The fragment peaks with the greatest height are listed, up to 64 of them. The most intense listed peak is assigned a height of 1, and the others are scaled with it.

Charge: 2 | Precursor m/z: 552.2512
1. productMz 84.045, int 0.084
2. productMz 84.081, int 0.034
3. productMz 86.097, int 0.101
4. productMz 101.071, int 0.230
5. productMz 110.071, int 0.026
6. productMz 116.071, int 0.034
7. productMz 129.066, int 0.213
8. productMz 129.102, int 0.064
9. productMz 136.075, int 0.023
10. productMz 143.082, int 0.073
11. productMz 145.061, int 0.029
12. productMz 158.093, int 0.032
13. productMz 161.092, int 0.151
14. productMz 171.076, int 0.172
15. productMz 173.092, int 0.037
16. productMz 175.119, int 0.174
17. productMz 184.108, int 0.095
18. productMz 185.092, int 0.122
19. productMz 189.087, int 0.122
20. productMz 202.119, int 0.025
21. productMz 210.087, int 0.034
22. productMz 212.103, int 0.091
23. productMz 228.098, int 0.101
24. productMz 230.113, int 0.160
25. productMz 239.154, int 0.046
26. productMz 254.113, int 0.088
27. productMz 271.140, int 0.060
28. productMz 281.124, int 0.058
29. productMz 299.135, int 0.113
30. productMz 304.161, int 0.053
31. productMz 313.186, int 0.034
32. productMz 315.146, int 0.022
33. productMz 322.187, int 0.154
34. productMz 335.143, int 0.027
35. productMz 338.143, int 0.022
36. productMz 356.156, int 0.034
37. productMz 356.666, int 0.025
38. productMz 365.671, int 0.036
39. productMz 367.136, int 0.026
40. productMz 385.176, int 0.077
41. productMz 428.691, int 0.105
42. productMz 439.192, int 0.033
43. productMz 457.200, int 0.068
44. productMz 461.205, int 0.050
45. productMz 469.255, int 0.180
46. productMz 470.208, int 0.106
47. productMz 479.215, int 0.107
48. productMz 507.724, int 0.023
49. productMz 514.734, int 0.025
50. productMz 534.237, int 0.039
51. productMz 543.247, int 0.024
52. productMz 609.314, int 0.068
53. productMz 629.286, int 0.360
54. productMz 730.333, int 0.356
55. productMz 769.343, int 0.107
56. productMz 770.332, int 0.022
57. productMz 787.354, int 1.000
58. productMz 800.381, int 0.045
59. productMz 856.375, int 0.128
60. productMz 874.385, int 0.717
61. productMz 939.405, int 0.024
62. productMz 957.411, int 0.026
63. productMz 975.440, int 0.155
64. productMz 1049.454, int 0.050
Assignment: GATSGTC(+57.02)FFR
Est. probability: 99%
Competing matches: -
Formula: C47H70N14O15S
Cleavages seen: 8 of 9
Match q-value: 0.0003
Species: Sordaria macrospora
Neutral mass: 1102.488 Da
Cleavage: one end was not made by the enzyme
Assignments: a2 101.071, b2 129.066, internal-SG 145.061, y1-NH3 158.093, internal-TS-CO 161.092, internal-TS-H2O 171.076, internal-AT 173.092, y1 175.119, internal-TS 189.087, a3 202.119, b3-H2O 212.103, b3 230.113, b4-H2O 299.135, y2 322.187, b5-H2O 356.156, y5-H2O(2+) 356.666, y5(2+) 365.671, y6-H2O(2+) 385.176, y7-H2O(2+) 428.691, b6-H2O 457.200, y3 469.255, y8-H2O(2+) 479.215, y9-H2O(2+) 514.734, precursor-H2O(2+) 543.247, y4 629.286, y5 730.333, y6-H2O 769.343, y6-NH3 770.332, y6 787.354, y7-H2O 856.375, y7 874.385, y8 975.440

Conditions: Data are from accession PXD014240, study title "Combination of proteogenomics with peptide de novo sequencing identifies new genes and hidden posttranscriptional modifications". The biological material was derived from Sordaria macrospora. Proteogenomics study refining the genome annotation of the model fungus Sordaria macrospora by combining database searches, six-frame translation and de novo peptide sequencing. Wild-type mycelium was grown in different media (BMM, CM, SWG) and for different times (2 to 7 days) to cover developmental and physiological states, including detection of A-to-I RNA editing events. Experimental condition: strain: R19027 (wild type); genotype: wild type; genome: PRJNA391581; material: mycelium; time: 7 days; medium: BMM liquid medium; method: trypsin digestion, pH 8. Cleavage enzyme: trypsin.